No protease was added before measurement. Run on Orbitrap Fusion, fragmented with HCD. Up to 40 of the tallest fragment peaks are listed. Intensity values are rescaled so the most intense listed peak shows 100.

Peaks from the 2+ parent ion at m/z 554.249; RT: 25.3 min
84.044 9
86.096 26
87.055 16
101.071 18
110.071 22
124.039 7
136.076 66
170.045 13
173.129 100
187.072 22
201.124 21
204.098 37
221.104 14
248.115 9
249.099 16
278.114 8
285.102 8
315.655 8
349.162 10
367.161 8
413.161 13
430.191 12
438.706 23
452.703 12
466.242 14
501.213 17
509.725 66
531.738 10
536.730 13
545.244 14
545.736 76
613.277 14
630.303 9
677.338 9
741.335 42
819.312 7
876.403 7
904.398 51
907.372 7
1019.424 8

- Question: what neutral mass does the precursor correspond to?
  Using (m/z − 1.00728) × 2, the mass is 1106.483 Da.

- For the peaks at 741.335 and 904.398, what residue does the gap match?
  A difference of 163.063 is observed; it matches tyrosine (Y), residue mass 163.063.

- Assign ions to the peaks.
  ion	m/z
y2 +NA	204.098
y3 +Y	367.161
y7	907.372
b2 +SL	201.124
b4 +QH	466.242
b5 +M(+15.99)	613.277
b6 +Q	741.335
b7 +Y	904.398
b7 2+	452.703
b8 2+ +N	509.725
y2-NH3	187.072
b6-CH4SO	677.338
b8-NH3 2+	501.213
a2	173.129
a7	876.403
prec-H2O 2+	545.244
prec-NH3 2+	545.736
int(YN)	278.114
int(HM(+15.99))	285.102
int(QHM(+15.99))	413.161
imm(Q-NH3)	84.044
imm(L/I)	86.096
imm(N)	87.055
imm(Q)	101.071
imm(H)	110.071
imm(Y)	136.076

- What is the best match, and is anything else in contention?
  SLQHM(+15.99)QYNA
How sure: confident, 99%

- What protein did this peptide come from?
  Homeobox protein Nkx-2.2 (NKX2-2, O95096), residues 241 to 249.

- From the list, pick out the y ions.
  y2, y3 and y7.

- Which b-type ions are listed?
  b2, b4, b5, b6, b7 and b8.